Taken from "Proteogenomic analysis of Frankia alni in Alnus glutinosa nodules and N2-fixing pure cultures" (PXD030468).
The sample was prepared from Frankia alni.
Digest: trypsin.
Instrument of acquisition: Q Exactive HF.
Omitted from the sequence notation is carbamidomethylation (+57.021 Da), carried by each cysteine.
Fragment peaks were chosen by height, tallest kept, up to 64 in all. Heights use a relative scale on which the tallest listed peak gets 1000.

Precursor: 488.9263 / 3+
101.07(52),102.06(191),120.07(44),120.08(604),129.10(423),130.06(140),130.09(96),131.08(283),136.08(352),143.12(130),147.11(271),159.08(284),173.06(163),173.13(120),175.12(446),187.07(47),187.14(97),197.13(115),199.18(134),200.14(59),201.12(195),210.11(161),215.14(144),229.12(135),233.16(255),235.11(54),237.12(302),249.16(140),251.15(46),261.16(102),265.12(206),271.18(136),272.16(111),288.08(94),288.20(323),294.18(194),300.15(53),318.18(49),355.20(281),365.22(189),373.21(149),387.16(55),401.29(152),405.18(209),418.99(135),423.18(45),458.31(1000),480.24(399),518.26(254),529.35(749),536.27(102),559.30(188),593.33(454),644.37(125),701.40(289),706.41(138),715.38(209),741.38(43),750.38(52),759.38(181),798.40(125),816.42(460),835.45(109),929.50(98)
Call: SAITYIDGDAGILR (0.99)
Mods: none | Bonds covered: 12 of 13 | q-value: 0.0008 | Protein match: Citrate synthase (gltA, Q0RUE9) | Taxon: Frankia alni
Assignments:
101.07(52) ?,102.06(191) ?,120.07(44) ?,120.08(604) ?,129.10(423) ?,130.06(140) ?,130.09(96) ?,131.08(283) a2,136.08(352) imm. Y,143.12(130) ?,147.11(271) ?,159.08(284) b2,173.06(163) internal-DG,173.13(120) ?,175.12(446) y1,187.07(47) internal-DA,187.14(97) internal-IT-CO,197.13(115) internal-IT-H2O,199.18(134) ?,200.14(59) ?,201.12(195) internal-ID-CO,210.11(161) ?,215.14(144) internal-IT,229.12(135) internal-ID,233.16(255) ?,235.11(54) ?,237.12(302) internal-TY-CO,249.16(140) ?,251.15(46) ?,261.16(102) ?,265.12(206) internal-TY,271.18(136) y2-NH3,272.16(111) b3,288.08(94) internal-DGD,288.20(323) y2,294.18(194) ?,300.15(53) ?,318.18(49) ?,355.20(281) b4-H2O,365.22(189) ?,373.21(149) b4,387.16(55) ?,401.29(152) y3,405.18(209) ?,418.99(135) ?,423.18(45) ?,458.31(1000) y4,480.24(399) ?,518.26(254) b5-H2O,529.35(749) y5,536.27(102) b5,559.30(188) ?,593.33(454) ?,644.37(125) y6,701.40(289) y7,706.41(138) ?,715.38(209) ?,741.38(43) ?,750.38(52) ?,759.38(181) ?,798.40(125) ?,816.42(460) y8,835.45(109) ?,929.50(98) y9